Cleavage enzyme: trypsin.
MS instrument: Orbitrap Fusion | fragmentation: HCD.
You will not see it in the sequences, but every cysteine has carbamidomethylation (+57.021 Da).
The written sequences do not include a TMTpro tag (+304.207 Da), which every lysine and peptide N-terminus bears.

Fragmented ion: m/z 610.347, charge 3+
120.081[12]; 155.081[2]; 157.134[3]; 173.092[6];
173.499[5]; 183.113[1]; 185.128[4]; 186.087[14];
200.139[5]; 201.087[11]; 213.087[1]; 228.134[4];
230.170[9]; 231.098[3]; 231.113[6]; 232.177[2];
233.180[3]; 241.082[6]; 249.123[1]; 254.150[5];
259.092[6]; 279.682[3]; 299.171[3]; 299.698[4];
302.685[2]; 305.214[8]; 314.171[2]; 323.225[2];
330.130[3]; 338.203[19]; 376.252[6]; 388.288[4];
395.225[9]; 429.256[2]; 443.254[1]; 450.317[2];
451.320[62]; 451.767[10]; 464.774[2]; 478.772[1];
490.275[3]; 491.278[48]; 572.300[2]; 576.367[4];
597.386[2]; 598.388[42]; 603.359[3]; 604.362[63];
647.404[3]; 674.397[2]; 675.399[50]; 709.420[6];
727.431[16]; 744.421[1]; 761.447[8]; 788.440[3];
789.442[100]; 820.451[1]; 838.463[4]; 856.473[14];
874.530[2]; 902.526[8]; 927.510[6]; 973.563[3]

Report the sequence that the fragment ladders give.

The precursor ion (m/z 610.347, charge 3+) has a neutral mass of 1828.019 Da.

y series, C-terminal end first, starting from the mass of water plus a proton (19.018):
y1 451.320: +432.302 = K(+304.21)
y2 598.388: +147.068 = F
y3 727.431: +129.043 = E
y4 856.473: +129.042 = E
y5 927.510: +71.037 = A
From: last y ion; to: whole peptide (MH+); difference: 901.52 = an unassigned stretch

For the b series, read from the N-terminus and start from a proton (1.007):
b1 376.252: +375.245 = A with the terminal +304.21
b2 491.278: +115.026 = D
b3 604.362: +113.084 = L/I
b4 675.399: +71.037 = A
b5 789.442: +114.043 = N
b6 902.526: +113.084 = L/I
b7 973.563: +71.037 = A

Peptide: ADIANLAEEFK | calculated mass: 1828.023 Da. Caveat: nothing in these steps tells L from I.

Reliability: confident, 99%
Peak labels: {"immonium F": 120.081, "internal-IA-CO": 157.134, "internal-AE-CO": 173.092, "internal-IA": 185.128, "internal-AN": 186.087, "internal-NL-CO": 200.139, "internal-AE": 201.087, "internal-NL": 228.134, "internal-EE-CO": 231.098, "internal-EE-H2O": 241.082, "internal-EE": 259.092, "internal-IAN": 299.171, "y2(2+)": 299.698, "tag ion": 305.214, "internal-LAE": 314.171, "internal-AEE": 330.130, "b1": 376.252, "y1": 451.320, "b2": 491.278, "a3": 576.367, "y2": 598.388, "b3": 604.362, "a4": 647.404, "b4": 675.399, "y3-H2O": 709.420, "y3": 727.431, "a5": 761.447, "b5": 789.442, "y4-H2O": 838.463, "y4": 856.473, "a6": 874.530, "b6": 902.526, "y5": 927.510, "b7": 973.563}